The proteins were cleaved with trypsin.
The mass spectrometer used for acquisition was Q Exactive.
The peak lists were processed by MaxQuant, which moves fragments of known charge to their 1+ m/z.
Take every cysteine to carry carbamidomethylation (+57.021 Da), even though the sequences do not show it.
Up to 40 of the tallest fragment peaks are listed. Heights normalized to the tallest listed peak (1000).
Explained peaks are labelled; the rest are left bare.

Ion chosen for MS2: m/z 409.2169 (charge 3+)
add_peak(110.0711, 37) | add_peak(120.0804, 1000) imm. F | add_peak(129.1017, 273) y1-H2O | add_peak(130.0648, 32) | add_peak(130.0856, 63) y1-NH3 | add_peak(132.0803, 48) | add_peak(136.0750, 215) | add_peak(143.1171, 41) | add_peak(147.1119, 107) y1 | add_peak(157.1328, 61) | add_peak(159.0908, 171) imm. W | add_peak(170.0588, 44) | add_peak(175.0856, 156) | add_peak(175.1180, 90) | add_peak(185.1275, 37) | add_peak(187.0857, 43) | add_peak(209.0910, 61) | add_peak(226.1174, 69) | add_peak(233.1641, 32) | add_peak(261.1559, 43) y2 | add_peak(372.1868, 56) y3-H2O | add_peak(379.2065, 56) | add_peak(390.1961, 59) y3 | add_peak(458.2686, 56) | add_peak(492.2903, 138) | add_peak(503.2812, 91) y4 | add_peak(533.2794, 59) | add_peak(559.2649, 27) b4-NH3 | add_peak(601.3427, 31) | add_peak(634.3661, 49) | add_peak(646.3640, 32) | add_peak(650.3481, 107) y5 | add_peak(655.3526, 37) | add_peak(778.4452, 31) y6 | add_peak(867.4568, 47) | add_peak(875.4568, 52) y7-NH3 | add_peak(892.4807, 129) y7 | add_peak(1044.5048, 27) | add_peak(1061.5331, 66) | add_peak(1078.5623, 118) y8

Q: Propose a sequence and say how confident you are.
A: FWNKFLENK, 0.99